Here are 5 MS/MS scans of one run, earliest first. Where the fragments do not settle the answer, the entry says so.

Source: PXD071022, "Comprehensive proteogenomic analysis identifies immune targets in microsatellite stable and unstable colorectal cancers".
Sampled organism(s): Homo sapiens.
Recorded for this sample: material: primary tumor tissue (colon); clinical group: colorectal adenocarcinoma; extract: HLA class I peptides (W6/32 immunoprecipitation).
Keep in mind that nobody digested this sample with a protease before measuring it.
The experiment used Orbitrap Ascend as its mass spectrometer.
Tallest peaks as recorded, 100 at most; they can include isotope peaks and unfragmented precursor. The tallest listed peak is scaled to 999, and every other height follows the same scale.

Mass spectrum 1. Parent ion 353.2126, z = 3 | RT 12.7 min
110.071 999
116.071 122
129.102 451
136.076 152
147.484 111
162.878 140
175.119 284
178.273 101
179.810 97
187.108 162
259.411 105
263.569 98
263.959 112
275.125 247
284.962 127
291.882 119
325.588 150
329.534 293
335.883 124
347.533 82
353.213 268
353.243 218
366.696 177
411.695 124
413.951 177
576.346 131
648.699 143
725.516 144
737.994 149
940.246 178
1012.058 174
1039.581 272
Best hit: no confident match

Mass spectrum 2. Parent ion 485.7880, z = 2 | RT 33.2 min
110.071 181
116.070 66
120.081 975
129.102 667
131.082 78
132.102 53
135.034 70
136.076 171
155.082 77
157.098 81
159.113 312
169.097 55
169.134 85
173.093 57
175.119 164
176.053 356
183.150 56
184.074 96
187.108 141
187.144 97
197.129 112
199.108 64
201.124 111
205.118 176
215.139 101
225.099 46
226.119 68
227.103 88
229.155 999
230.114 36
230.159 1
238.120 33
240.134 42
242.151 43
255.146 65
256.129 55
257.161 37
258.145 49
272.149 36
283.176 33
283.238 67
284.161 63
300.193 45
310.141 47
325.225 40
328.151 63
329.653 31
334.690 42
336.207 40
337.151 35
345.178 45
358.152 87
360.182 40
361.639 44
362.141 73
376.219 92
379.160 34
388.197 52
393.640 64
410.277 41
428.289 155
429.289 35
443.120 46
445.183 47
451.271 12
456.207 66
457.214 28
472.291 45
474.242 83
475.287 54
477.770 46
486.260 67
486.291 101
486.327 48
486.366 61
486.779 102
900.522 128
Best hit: none found

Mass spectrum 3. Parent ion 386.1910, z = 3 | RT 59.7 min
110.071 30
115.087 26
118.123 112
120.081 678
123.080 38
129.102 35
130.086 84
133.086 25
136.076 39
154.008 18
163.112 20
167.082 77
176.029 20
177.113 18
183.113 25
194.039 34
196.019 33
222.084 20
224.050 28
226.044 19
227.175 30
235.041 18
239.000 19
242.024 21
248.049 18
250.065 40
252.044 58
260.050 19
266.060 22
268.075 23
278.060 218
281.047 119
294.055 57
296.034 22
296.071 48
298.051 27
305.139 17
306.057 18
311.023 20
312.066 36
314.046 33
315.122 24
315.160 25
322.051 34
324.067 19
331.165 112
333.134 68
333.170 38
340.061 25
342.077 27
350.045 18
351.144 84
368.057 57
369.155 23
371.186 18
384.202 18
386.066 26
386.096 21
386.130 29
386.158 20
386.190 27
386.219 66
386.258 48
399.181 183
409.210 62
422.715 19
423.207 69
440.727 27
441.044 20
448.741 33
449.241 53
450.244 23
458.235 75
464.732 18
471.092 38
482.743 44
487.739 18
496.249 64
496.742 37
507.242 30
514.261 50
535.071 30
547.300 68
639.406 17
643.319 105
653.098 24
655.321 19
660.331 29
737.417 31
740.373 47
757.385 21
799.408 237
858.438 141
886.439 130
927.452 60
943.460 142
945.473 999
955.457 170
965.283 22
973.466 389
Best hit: EMRPFRSSF
Match confidence: 99%
Peak annotations:
- imm F, 120.081
- precursor³⁺, 386.190
- b3-H2O, 399.181
- b6²⁺, 409.210
- y7²⁺, 448.741
- y4, 496.249
- y8²⁺, 514.261
- y5, 643.319
- y6, 740.373
- b6-H2O, 799.408
- b7-H2O, 886.439
- b8-H2O, 973.466

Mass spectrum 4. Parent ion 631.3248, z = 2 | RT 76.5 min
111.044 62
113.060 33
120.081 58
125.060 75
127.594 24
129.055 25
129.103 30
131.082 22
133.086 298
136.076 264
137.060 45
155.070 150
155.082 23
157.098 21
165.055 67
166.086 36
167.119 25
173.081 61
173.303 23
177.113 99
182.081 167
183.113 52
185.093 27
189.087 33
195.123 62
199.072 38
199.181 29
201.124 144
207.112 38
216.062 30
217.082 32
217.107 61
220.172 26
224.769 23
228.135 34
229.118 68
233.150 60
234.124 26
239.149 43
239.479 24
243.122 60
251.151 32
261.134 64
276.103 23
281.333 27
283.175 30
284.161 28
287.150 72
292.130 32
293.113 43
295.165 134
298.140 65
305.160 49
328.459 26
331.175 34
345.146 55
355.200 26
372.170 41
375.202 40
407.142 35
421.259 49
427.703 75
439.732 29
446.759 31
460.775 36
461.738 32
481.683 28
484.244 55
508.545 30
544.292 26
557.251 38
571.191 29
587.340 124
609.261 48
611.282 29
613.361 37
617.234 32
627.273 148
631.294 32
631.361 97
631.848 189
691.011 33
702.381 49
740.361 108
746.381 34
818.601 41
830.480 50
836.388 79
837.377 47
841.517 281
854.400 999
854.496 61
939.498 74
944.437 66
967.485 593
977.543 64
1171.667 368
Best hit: IHSSSDINILY
Match confidence: 98%
Peak annotations:
- imm Y, 136.076
- y1, 182.081
- b2, 251.151
- y2, 295.165
- b8²⁺, 427.703
- b9²⁺, 484.244
- b6-H2O, 609.261
- b6, 627.273
- b7, 740.361
- b8-H2O, 836.388
- b8-NH3, 837.377
- b8, 854.400
- b9, 967.485

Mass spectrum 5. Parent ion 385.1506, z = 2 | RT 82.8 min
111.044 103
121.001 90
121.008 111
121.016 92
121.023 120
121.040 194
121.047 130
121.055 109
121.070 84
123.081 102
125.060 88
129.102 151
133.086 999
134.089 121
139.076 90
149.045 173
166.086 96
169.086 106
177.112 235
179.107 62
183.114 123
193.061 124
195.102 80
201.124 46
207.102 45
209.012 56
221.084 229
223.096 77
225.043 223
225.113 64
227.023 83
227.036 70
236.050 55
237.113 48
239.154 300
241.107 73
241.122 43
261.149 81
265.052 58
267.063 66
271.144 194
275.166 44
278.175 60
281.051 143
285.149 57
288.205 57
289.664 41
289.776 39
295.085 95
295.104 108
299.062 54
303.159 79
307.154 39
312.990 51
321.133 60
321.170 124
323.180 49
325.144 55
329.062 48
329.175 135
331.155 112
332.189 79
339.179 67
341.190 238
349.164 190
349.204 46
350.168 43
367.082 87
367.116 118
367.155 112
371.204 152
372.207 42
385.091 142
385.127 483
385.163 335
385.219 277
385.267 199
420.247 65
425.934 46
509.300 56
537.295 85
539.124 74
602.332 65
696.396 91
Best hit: none found